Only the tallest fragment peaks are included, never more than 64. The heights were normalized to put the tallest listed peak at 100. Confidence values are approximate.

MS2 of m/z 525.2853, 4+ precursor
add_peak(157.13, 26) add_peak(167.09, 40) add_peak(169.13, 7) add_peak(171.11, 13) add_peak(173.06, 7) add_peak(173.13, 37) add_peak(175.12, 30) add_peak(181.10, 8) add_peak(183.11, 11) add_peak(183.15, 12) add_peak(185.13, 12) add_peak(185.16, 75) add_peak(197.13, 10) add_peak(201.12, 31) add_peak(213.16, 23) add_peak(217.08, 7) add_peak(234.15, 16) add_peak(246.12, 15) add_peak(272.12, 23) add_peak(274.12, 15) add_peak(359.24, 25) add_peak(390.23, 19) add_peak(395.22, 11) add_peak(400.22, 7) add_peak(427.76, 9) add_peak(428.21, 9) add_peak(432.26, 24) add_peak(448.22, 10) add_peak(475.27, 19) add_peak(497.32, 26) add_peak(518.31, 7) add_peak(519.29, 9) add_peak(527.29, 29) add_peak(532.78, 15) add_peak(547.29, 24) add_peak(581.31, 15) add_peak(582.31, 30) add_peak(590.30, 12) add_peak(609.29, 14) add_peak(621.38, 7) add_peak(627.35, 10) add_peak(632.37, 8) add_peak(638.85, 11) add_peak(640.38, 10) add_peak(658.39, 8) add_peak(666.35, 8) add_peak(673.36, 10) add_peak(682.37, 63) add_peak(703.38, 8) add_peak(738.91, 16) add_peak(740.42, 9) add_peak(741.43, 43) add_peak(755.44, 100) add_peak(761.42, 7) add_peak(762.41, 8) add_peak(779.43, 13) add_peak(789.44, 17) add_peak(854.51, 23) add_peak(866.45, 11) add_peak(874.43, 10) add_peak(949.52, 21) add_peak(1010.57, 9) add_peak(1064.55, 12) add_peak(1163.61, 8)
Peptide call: FKGDVPTEVDGVLTLHGVSK
Confidence: good, 90%
Close rivals: none found
PTMs: none; Theoretical neutral mass: 2097.1106 Da; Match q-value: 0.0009; From protein: Polyprenyl-pyrophosphate binding protein (yceI, Q1LJ50); Location: 116-135; Organism: Cupriavidus metallidurans; Observed mass: 2097.112 Da; Residues the ladder does not order: F1-D4, P6-E8, V9-V12, G17-V18, S19-K20
Fragment annotation: 234.15: y2 | 390.23: y4 | 527.29: y5 | 640.38: y6 | 741.43: y7 | 854.51: y8 | 427.76: y8^2+ | 448.22: b4 | 547.29: b5 | 874.43: b8 | 519.29: a5

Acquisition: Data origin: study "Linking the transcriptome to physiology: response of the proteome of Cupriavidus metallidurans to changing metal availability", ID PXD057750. This sample is of Cupriavidus metallidurans CH34 origin. Experimental condition: medium: Tris-buffered mineral salt medium with sodium gluconate. enzyme=trypsin. Instrument and fragmentation method: Orbitrap Exploris 480, HCD.